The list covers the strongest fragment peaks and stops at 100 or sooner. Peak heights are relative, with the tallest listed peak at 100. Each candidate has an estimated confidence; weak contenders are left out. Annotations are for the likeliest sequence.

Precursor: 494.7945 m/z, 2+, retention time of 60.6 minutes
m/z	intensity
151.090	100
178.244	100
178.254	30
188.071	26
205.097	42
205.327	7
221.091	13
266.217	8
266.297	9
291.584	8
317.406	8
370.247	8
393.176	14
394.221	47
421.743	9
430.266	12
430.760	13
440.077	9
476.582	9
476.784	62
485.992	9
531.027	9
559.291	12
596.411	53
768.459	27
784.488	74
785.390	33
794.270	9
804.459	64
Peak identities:
y1 +W 205.097
y3 +ST 393.176
y7 804.459
b4 370.247
b6 +IL 596.411
b8 +ST 784.488
y7-NH3 2+ 394.221
Candidate: LAGKILSTW
Confidence: 95%
Modified residues: none
Calculated monoisotopic mass: 987.5753 Da
Mass error: -0.9 ppm
Intensity explained: 37%
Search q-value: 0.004

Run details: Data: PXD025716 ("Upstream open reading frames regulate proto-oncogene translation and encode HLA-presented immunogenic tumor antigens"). Biological source: Homo sapiens. Sample details: material: CD34-enriched hematopoietic progenitor cells from mobilized blood; clinical group: benign (no hematological malignancy); extract: HLA class I peptides (W6/32 immunoaffinity); method: nano-LC-MS/MS, Orbitrap Fusion Lumos, CID, positive. Proteolytic digestion was not part of the sample preparation. Fragmented by CID.